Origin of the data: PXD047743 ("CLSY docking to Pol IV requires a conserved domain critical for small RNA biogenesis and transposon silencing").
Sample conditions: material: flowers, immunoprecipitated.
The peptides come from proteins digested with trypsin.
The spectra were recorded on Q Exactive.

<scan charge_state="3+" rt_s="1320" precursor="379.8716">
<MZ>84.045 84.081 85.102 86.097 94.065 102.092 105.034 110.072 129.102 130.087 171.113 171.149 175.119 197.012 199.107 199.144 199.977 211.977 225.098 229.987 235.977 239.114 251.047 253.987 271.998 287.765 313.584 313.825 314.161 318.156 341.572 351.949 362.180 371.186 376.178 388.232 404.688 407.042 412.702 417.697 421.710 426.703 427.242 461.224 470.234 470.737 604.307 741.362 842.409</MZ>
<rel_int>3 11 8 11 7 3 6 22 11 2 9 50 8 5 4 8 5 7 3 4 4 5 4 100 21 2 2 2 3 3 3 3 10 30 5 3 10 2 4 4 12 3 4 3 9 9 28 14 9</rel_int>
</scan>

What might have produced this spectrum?
VVPTHSENVR (confidence 0.99)

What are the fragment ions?
84.045 (immonium E-H2O); 110.072 (immonium H); 171.113 (internal PT-CO); 171.149 (a2); 175.119 (y1); 199.107 (internal PT); 199.144 (b2); 225.098 (internal HS); 239.114 (internal TH); 313.825 (y8^3+); 314.161 (y8^3+ isotope); 362.180 (y6-H2O^2+); 371.186 (y6^2+); 388.232 (y3); 412.702 (y7-H2O^2+); 421.710 (y7^2+); 470.234 (y8^2+); 470.737 (y8^2+ isotope); 604.307 (y5); 741.362 (y6); 842.409 (y7)